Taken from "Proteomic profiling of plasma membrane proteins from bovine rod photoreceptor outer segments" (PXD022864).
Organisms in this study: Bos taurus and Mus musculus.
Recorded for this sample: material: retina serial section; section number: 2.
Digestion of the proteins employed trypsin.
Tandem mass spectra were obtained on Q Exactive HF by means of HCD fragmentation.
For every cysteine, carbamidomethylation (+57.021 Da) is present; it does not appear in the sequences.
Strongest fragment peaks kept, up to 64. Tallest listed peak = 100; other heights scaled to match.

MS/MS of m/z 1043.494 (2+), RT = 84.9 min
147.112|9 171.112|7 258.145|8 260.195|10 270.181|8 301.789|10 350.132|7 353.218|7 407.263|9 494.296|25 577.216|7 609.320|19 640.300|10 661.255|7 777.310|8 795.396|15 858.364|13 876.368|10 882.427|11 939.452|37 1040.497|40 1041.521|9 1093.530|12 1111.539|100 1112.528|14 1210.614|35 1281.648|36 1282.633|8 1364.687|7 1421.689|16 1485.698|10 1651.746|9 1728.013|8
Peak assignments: {"y1 +K": 147.112, "y2 +L": 260.195, "y3 +F": 407.263, "y4 +S": 494.296, "y5 +D": 609.320, "y6 +W": 795.396, "y7 +S": 882.427, "y8 +G": 939.452, "y9 +T": 1040.497, "y10 +A": 1111.539, "y11 +V": 1210.614, "y12 +A": 1281.648, "y14 +GM(ox)": 1485.698, "b2 +LG": 171.112, "b3 +V": 270.181, "b9": 876.368, "y10-H2O": 1093.530, "y16-CH4SO": 1651.746, "b4-H2O": 353.218, "b7-H2O": 640.300, "b9-H2O": 858.364, "int GVT": 258.145, "int DSF": 350.132}
Assignment: LGVTDDGM(ox)AVATGSWDSFLK, 99%
Modified residues: oxidation on M8; Formula: C91H140N22O32S; Explained intensity: 83%; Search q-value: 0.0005; Neutral mass: 2084.973 Da; Termini: one end was not made by the enzyme